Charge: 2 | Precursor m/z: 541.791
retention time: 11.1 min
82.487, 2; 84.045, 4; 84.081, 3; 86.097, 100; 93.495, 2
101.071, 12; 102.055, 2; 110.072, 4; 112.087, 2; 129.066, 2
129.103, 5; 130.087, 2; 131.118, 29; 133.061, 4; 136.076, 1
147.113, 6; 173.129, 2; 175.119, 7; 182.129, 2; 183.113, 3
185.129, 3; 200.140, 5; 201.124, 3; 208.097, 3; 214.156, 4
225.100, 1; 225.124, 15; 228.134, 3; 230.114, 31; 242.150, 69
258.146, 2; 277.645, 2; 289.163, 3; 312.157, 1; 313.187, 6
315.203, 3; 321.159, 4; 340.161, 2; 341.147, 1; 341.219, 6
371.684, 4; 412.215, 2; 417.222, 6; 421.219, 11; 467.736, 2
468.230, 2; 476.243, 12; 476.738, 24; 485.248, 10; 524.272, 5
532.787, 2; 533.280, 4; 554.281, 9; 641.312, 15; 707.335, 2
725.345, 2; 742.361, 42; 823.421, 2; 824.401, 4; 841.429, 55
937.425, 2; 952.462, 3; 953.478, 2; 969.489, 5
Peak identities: 175.119 = y(1); 289.163 = y(2); 417.222 = y(3); 554.281 = y(4); 277.645 = y(4)^2; 641.312 = y(5); 321.159 = y(5)^2; 742.361 = y(6); 371.684 = y(6)^2; 841.429 = y(7); 421.219 = y(7)^2; 969.489 = y(8); 485.248 = y(8)^2; 242.150 = b(2); 341.219 = b(3); 312.157 = y(5)-H2O^2; 823.421 = y(7)-H2O; 824.401 = y(7)-NH3; 412.215 = y(7)-H2O^2; 952.462 = y(8)-NH3; 476.243 = y(8)-H2O^2; 476.738 = y(8)-NH3^2; 225.124 = b(2)-NH3; 214.156 = a(2); 532.787 = p-H2O^2; 533.280 = p-NH3^2; 173.129 = int(VT-CO); 183.113 = int(VT-H2O); 200.140 = int(QV-CO); 201.124 = int(VT); 225.100 = int(SH); 228.134 = int(QV); 84.045 = imm Q-NH3; 86.097 = imm L/I; 101.071 = imm Q; 110.072 = imm H; 112.087 = imm R-NH3
Likeliest peptide: IQVTSHQNR - 99%
Modifications: none; Matched intensity: 78%; Bonds covered: 8 of 8; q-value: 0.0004; Source protein: Ubiquitin-like modifier-activating enzyme 1 (Uba1, Q02053); Location: 543-551; Precursor neutral mass: 1081.567 Da; Cleavage: one end was not made by the enzyme

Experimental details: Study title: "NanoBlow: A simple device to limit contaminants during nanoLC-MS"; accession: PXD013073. Origin (species): Mus musculus. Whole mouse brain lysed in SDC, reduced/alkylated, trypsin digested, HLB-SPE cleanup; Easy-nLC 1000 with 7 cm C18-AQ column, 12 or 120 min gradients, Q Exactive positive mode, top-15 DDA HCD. The digestion used trypsin. The spectra come from Q Exactive, and fragmentation was by HCD.